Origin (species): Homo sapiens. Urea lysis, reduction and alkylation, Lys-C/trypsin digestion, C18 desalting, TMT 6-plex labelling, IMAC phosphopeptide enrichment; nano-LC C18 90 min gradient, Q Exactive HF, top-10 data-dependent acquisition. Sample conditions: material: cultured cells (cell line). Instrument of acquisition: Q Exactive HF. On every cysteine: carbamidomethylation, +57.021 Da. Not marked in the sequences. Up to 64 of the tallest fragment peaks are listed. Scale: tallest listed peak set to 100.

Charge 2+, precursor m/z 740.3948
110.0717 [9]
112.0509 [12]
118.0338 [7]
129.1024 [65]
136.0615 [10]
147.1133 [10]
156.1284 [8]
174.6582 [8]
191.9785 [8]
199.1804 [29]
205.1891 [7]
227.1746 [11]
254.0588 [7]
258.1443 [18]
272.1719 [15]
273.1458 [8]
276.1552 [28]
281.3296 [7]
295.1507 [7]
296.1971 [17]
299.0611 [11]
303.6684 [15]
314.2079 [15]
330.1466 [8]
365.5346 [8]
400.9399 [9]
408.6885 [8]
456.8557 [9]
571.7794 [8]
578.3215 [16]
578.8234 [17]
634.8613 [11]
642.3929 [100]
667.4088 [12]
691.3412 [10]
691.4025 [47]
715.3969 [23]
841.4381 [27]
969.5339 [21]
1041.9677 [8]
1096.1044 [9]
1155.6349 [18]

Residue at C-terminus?
Lysine [K].

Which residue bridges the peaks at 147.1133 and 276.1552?
With a residue mass of 129.0426, glutamate (E) matches the gap of 129.0419.

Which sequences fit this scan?
LLSVKGS(ph)PKVDEK (prob. 0.99)

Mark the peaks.
y1	147.11
y2	276.16
y6	715.40
b2	227.17
b3	314.21
y1-H2O	129.10
y2-H2O	258.14
y8-H3PO4	841.44
y9-H3PO4	969.53
y11-H3PO4	1155.63
y11-H3PO4++	578.32
y12-H3PO4++	634.86
b3-H2O	296.20
b7-H3PO4	667.41
a2	199.18
prec-H3PO4++	691.40
y11-H3PO4++ iso1	578.82